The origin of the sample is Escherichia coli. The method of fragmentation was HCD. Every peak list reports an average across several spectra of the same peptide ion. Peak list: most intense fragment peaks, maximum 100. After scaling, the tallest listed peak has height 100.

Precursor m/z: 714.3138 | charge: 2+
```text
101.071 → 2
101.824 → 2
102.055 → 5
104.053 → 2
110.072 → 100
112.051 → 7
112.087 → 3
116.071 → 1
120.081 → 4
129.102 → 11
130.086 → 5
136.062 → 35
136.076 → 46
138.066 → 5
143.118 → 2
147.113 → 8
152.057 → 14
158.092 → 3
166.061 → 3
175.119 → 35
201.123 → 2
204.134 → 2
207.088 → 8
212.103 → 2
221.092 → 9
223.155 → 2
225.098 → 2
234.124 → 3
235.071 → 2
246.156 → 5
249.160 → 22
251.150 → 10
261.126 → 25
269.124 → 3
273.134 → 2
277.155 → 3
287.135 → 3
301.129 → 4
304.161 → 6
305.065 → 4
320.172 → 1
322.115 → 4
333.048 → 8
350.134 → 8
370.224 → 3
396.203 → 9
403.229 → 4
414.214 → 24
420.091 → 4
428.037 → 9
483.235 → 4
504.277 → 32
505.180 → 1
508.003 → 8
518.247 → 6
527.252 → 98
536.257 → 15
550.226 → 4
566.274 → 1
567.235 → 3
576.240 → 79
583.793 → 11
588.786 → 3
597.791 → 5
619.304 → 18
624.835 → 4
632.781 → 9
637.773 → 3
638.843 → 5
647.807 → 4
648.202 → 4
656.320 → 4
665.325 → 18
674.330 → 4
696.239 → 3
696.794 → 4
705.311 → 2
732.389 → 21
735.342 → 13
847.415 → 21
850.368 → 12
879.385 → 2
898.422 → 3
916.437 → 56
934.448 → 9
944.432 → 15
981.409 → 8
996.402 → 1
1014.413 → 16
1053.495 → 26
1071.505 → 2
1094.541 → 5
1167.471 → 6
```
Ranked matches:
1) YLHS(+79.97)DIDTVER (confidence 99%)
Molecular formula: C58H91N16O24P; Monoisotopic mass: 1426.6130 Da; Backbone bonds with an ion: 10 of 10; Stretches of unproven order: none
What each peak is:
- 175.119: y1
- 304.161: y2
- 403.229: y3
- 504.277: y4
- 619.304: y5
- 732.389: y6
- 847.415: y7
- 1014.413: y8
- 576.240: y9 2+
- 632.781: y10 2+
- 277.155: b2
- 414.214: b3
- 696.239: b5
- 158.092: y1-NH3
- 287.135: y2-NH3
- 916.437: y8-H3PO4
- 996.402: y8-H2O
- 1053.495: y9-H3PO4
- 527.252: y9-H3PO4 2+
- 567.235: y9-H2O 2+
- 583.793: y10-H3PO4 2+
- 396.203: b3-H2O
- 483.235: b4-H3PO4
- 249.160: a2
- 665.325: parent-H3PO4 2+
- 705.311: parent-H2O 2+
- 201.123: int. TV
- 223.155: int. LH-CO
- 251.150: int. LH
- 305.065: int. HS(+79.97)
- 420.091: int. HS(+79.97)D
- 102.055: imm(E)
- 110.072: imm(H)
- 112.087: imm(R-NH3)
- 136.076: imm(Y)